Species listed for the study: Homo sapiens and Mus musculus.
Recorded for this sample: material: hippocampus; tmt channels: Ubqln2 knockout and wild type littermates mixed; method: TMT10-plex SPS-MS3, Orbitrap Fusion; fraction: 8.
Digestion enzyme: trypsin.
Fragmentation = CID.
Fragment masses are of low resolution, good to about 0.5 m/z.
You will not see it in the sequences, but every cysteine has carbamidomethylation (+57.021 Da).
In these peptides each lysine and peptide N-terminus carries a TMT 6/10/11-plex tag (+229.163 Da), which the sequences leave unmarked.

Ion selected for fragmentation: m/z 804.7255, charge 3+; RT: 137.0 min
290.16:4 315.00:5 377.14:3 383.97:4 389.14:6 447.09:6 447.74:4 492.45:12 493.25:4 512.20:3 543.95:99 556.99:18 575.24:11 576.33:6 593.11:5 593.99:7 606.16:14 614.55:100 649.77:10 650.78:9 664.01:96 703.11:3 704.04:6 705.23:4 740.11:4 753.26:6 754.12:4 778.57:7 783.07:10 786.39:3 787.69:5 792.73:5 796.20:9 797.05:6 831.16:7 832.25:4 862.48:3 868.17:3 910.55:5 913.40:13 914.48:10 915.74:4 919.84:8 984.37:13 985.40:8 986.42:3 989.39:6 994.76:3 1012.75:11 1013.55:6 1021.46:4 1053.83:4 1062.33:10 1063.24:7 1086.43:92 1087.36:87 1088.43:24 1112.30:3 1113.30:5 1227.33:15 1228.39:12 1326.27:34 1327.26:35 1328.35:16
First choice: VYNFCAQDVPSAQQWVDR (very high, 99%)
Formula: C104[13C]4H159N28[15N]O32S
Calculated mass: 2411.1531 Da
Bonds covered: 11 of 17
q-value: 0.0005
Peak labels:
y_2+ 290.16
y_3+ 389.14
b_2+ or b_6++ 492.45
y_9++ 543.95
b_7++ or y_4-H2O+ 556.99
y_4+ 575.24
b_3+ 606.16
b_9++ 664.01
b_4+ 753.26
b_5+ 913.40
b_5+ 13C 914.48
b_14++ 919.84
b_6+ 984.37
b_6+ 13C 985.40
y_8+ 989.39
b_15++ 1012.75
b_16++ 1062.33
y_9+ 1086.43
b_7+ 1112.30
b_8+ 1227.33
b_8+ 13C 1228.39
b_9+ 1326.27